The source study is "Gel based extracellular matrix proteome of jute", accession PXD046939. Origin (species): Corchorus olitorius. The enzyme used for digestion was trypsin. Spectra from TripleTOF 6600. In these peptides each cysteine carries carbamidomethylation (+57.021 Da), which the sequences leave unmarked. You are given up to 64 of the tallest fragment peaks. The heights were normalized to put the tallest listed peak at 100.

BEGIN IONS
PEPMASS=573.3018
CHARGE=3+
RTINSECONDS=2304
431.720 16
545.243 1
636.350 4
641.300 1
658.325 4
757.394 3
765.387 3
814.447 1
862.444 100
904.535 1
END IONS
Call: QGDMLLVVPEGAYAVR
P(correct): 90%
Formula: C76H124N20O23S
Calculated mass: 1716.8869 Da
Mass error: -1.9 ppm
Share of listed intensity explained: 98%
Cleavages seen: 6 of 15
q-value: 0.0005
Taxon: Corchorus olitorius
Fragment matches: 431.720 is y8++ | 545.243 is b5 | 636.350 is y6 | 641.300 is b6-NH3 | 658.325 is b6 | 757.394 is b7 | 765.387 is y7 | 862.444 is y8